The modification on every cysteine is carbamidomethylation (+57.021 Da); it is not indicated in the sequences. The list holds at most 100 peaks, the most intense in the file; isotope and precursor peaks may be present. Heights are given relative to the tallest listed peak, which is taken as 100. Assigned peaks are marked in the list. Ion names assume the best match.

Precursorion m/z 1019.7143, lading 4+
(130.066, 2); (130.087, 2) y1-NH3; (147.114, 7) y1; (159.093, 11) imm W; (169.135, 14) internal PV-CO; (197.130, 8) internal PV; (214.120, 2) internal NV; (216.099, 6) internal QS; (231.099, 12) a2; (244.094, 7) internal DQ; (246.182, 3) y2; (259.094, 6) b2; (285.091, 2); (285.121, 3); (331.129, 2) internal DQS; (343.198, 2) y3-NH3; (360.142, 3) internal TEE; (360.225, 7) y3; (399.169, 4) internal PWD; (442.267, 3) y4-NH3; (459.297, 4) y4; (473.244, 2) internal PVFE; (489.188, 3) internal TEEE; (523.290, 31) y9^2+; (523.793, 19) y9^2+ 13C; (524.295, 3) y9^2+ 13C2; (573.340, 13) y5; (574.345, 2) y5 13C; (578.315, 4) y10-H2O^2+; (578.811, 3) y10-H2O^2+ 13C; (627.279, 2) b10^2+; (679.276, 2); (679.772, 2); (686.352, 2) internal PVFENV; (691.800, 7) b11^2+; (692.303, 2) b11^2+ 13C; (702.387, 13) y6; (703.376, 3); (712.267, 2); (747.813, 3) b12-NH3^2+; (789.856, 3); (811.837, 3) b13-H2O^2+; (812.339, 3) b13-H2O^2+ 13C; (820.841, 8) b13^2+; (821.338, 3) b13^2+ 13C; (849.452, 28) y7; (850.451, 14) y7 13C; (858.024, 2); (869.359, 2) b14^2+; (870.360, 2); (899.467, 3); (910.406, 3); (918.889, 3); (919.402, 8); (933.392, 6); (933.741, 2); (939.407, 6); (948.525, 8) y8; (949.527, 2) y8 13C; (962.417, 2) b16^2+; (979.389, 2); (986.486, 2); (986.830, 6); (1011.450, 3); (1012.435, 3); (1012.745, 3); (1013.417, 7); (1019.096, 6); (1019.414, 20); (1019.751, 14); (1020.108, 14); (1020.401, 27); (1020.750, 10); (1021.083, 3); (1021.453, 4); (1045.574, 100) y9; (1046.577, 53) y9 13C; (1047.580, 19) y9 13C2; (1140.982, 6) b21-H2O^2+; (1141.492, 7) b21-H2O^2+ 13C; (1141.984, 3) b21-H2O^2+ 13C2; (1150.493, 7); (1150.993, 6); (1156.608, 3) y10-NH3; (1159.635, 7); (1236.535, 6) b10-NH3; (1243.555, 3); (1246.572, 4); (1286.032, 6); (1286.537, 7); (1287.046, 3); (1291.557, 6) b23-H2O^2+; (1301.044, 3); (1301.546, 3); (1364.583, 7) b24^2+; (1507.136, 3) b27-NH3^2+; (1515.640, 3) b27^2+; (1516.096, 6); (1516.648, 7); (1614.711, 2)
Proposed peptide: EEPWDHTEKTEEEPVSGSSGSWDQSSQPVFENVNVK via the M+1 peak (0.70); or EEPWDHTEKTEEEPVSGSSGSWDQ(deam)SSQPVFENVNVK (0.15); or EEPWDHTEKTEEEPVSGSSGSWDQSSQ(deam)PVFENVNVK (0.05)
Organism: Homo sapiens

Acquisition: This one is from Homo sapiens. enzyme=trypsin. Fragmented using HCD.